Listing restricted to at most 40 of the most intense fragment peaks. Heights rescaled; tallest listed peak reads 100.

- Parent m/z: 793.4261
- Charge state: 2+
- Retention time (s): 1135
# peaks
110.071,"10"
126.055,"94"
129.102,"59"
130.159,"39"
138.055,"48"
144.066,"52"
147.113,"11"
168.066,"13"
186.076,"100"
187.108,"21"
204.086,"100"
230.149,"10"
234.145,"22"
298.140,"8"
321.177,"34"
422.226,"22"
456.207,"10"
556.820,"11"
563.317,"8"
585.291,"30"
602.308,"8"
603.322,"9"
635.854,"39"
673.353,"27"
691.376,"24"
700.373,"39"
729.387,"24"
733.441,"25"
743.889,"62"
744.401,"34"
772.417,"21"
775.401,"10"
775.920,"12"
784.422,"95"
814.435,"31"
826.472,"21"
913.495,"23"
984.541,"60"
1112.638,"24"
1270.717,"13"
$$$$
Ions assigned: y1 +K at 147.113; y2 +S at 234.145; y3 +S at 321.177; y4 +T at 422.226; y5 +Y at 585.291; y7 +TK at 814.435; y8 +V at 913.495; y9 +A at 984.541; y10 +K at 1112.638; y10++ at 556.820; y12 +GT at 1270.717; y12++ at 635.854; y13++ +E at 700.373; y14++ +S at 743.889; b2 +VS at 187.108; b6 at 602.308; b7 +A at 673.353; b8 +V at 772.417; y1-H2O at 129.102; y13-H2O++ at 691.376; b3-H2O at 298.140; b5-H2O at 456.207; p-H2O++ at 784.422; internal TK at 230.149
Top candidate: VSEGTKAVTKYTSSK [0.99]
Formula: C68H116N18O25
Calculated monoisotopic mass: 1584.8359 Da
Matched intensity: 54%
Cleavages seen: 12 of 14
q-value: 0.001
Stretches of unproven order: G4-T5, T9-K10

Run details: Organism of origin: Diaphorina citri. The study develops methods to extract endogenous peptides from the Asian citrus psyllid, the insect vector of the bacteria causing Huanglongbing, and describes its native peptidome with a focus on candidate neuropeptides. Phenol, chloroform/methanol and TCA/acetone extraction methods were compared. Keep in mind that nobody digested this sample with a protease before measuring it. MS/MS acquired on Orbitrap Fusion Lumos.